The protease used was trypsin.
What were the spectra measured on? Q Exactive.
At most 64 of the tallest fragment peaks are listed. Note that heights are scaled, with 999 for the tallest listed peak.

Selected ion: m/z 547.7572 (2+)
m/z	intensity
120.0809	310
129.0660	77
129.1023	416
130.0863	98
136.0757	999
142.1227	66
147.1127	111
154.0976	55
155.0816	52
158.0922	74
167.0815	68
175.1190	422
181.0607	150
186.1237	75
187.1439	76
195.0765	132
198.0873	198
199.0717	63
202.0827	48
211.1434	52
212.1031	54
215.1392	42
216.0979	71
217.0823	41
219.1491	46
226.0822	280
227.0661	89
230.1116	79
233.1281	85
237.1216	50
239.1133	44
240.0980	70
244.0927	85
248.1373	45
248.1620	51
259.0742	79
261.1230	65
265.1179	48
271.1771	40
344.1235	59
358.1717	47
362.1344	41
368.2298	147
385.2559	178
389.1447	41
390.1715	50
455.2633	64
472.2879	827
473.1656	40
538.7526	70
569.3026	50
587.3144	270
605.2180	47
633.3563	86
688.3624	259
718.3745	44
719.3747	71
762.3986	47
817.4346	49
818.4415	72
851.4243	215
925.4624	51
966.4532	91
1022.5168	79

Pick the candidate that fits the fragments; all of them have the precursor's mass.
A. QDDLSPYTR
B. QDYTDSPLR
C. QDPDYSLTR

(B)

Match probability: 99%
Interpreted peaks:
- 136.0757: immonium Y
- 158.0922: y1-17
- 175.1190: y1
- 199.0717: int. TD-18
- 211.1434: int. PL
- 216.0979: a2
- 217.0823: int. TD
- 226.0822: b2-18
- 227.0661: b2-17
- 237.1216: int. YT-28
- 244.0927: b2
- 265.1179: int. YT
- 271.1771: y2-17
- 368.2298: y3-17
- 385.2559: y3
- 389.1447: b3-18
- 455.2633: y4-17
- 472.2879: y4
- 538.7526: prec-18(2+)
- 569.3026: y5-18
- 587.3144: y5
- 605.2180: b5-18
- 688.3624: y6
- 851.4243: y7
- 966.4532: y8
Probably mixed in: ITQQFPYEAGKETK (3+, m/z 547.28): y1 147.1127, b2 215.1392, y2 248.1620, y6 633.3563, y7 762.3986, y8 925.4624, y9 1022.5168